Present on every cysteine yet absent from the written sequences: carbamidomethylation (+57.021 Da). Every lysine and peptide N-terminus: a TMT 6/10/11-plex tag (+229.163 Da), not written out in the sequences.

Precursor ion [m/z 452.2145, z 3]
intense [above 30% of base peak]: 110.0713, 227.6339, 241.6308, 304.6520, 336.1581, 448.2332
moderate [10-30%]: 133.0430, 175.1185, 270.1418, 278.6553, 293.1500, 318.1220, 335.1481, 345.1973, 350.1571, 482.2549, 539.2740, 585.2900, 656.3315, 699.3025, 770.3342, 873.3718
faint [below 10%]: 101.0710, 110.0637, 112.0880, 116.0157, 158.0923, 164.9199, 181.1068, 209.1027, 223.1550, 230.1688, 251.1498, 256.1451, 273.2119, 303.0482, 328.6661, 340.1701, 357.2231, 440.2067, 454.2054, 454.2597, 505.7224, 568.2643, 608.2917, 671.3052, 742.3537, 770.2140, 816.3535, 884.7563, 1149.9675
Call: DHGCAHICR
Certainty: secure
Close rivals: nothing close
Modifications: only the fixed ones
Calculated monoisotopic mass: 1353.6233 Da
Error: -1.2 ppm
Share of listed intensity explained: 73%
Bonds covered: 8 of 8
Neutral mass: 1353.622 Da
Residues the ladder does not order: none
Peaks accounted for: Imm-H 110.07; Imm-R-17 112.09; Imm-C(cam) 133.04; y1-17 158.09; y1 175.12; int. AH-28 181.11; int. AH 209.10; int. HI-28 223.16; intact tag 230.17; b2^2 241.63; int. HI 251.15; b3^2 270.14; y4^2 293.15; y2-17 318.12; y5^2 328.67; y2 335.15; b1 345.20; b4^2 350.16; y3 448.23; b6^2 454.21; a2 454.26; b2 482.25; y8^2 505.72; b3 539.27; y4-17 568.26; y4 585.29; y5 656.33; b4 699.30; b5 770.33; y6 816.35; y7 873.37

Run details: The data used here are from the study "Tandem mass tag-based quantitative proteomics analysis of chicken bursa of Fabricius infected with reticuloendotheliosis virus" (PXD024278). The sample was obtained from Gallus gallus. Experimental condition: strain: specific-pathogen-free chicken; material: bursa of Fabricius; fraction: 8. Peptides were produced with trypsin as the protease. Setup: Q Exactive Plus, HCD.